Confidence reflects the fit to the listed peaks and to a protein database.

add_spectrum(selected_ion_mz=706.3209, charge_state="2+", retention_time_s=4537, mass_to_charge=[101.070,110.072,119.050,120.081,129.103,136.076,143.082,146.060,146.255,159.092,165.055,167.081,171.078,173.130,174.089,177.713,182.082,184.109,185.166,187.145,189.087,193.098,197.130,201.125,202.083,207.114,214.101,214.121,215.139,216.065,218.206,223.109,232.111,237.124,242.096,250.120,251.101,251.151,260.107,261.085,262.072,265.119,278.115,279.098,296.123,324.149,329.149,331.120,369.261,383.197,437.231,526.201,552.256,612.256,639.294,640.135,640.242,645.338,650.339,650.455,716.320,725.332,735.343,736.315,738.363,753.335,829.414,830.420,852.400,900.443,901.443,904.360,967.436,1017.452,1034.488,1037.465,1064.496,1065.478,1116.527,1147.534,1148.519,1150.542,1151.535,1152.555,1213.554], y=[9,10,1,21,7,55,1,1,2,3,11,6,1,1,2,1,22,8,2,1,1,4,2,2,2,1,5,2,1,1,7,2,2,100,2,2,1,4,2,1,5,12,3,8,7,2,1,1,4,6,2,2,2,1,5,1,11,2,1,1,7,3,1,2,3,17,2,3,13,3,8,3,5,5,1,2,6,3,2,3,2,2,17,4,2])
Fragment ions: 182.082 -> y_1 +Y | 296.123 -> y_2 +N | 645.338 -> y_5 +HLV | 1147.534 -> y_9 | 265.119 -> b_2 +TY | 904.360 -> b_7 | 1017.452 -> b_8 +L | 1116.527 -> b_9 +V | 278.115 -> y_2-H2O | 279.098 -> y_2-NH3 | 237.124 -> a_2 | 174.089 -> int. NS-CO | 202.083 -> int. NS | 214.121 -> int. VN | 251.151 -> int. HL | 324.149 -> int. WH | 437.231 -> int. WHL | 552.256 -> int. DWHL | 110.072 -> immonium H | 136.076 -> immonium Y | 159.092 -> immonium W
Best hit: TYNSDWHLVNY (98%)
Mass error: +4.8 ppm
Explained intensity: 49%
Cleavages seen: 6 of 10
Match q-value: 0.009
Protein: Dedicator of cytokinesis protein 9 (DOCK9, Q9BZ29)

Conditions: Species: Homo sapiens. Recorded for this sample: extract: MHC class I immunoprecipitated peptides. Was there a digestion step? No, the peptides were measured without protease treatment. The measurements were made on orbitrap.